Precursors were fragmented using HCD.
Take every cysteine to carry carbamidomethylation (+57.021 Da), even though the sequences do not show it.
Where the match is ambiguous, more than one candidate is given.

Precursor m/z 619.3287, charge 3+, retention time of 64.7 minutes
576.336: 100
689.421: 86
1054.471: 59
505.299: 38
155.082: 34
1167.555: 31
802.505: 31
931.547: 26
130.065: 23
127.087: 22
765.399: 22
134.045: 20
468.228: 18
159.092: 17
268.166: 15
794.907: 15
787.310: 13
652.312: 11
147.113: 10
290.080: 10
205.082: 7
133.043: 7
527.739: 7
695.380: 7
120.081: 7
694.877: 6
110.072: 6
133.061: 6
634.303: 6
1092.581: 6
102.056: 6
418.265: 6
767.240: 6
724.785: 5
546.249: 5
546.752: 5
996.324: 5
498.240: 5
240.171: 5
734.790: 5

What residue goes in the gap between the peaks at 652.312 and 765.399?
gap=113.087; residue=leucine or isoleucine (L/I); residue mass=113.084

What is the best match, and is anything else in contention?
PLPCPSLCELLASTAVK
Confidence: confident, 99%
Other possibilities: n/a

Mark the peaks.
immonium E at 102.056; immonium C(cam) at 133.043; y1 at 147.113; internal CE at 290.080; y4 at 418.265; b4 at 468.228; y5 at 505.299; y6 at 576.336; b6-18 at 634.303; b6 at 652.312; y7 at 689.421; y13(2+) at 694.877; y13(2+) isotope at 695.380; b7 at 765.399; y8 at 802.505; y9 at 931.547; b9 at 1054.471; b10 at 1167.555

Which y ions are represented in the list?
y1, y4, y5, y6, y7, y8, y9 and y13.

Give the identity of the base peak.
m/z 576.336 represents y6, namely the last 6 residues (ASTAVK), charge 1+.

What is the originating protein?
Lysine-specific demethylase hairless (HR, O43593), residues 752 to 768.